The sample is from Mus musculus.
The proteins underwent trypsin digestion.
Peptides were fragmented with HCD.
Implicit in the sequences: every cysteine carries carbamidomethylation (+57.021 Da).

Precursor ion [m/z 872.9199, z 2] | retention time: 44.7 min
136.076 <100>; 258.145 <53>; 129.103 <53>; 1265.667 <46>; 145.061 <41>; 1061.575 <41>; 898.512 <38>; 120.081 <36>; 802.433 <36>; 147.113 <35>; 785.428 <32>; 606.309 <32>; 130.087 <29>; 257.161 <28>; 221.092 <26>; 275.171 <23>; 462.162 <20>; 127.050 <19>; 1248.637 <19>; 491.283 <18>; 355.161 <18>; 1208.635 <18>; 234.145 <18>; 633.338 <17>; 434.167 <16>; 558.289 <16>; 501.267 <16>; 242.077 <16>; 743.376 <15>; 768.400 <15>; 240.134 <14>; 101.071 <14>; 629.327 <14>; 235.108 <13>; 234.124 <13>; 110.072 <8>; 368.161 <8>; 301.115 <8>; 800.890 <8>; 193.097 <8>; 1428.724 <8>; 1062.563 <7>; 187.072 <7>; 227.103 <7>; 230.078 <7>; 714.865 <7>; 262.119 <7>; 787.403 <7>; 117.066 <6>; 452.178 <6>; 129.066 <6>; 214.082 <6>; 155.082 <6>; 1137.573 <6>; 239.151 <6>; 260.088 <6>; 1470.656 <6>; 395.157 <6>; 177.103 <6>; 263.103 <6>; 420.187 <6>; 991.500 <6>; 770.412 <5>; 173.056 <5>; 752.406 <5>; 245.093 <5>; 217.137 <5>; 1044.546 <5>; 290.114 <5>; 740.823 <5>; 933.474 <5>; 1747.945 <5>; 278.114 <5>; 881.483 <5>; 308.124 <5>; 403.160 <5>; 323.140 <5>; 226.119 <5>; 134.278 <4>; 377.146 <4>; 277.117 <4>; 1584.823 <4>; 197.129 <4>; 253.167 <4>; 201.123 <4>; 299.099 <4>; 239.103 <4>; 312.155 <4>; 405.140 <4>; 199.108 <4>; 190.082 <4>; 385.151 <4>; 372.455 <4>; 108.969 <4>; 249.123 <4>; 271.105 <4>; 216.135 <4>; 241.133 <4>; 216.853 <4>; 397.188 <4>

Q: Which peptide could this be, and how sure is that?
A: GSN[Deamidated]GYGFYLRAGPEQK
Assignment confidence: high
Competing matches: none found

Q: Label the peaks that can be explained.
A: 101.071: imm(Q); 117.066: a2; 120.081: imm(F); 127.050: b2-H2O; 129.066: internal AG; 129.103: y1-H2O; 130.087: y1-NH3; 136.076: imm(Y); 145.061: b2; 147.113: y1; 155.082: internal GP; 173.056: internal N[Deamidated]G; 193.097: internal GY-CO; 199.108: internal PE-CO; 221.092: internal GY; 226.119: internal AGP; 227.103: internal PE; 242.077: b3-H2O; 257.161: y2-H2O; 258.145: y2-NH3; 260.088: b3; 275.171: y2; 278.114: internal GYG; 299.099: b4-H2O; 355.161: internal PEQ; 368.161: internal YGF; 462.162: b5-H2O; 501.267: y4; 558.289: y5; 629.327: y6; 633.338: y11^2+; 714.865: y12^2+; 743.376: y13^2+; 768.400: y7-NH3; 785.428: y7; 800.890: y14^2+; 881.483: y8-NH3; 898.512: y8; 1044.546: y9-NH3; 1061.575: y9; 1208.635: y10; 1248.637: y11-NH3; 1265.667: y11; 1428.724: y12; 1470.656: b14

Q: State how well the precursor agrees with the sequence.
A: Calculated m/z: 872.9181; error: +2.1 ppm.

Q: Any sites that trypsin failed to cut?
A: The enzyme failed to cut after R10, giving a count of 1.

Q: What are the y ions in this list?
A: y1, y2, y4, y5, y6, y7, y8, y9, y10, y11, y12, y13 and y14.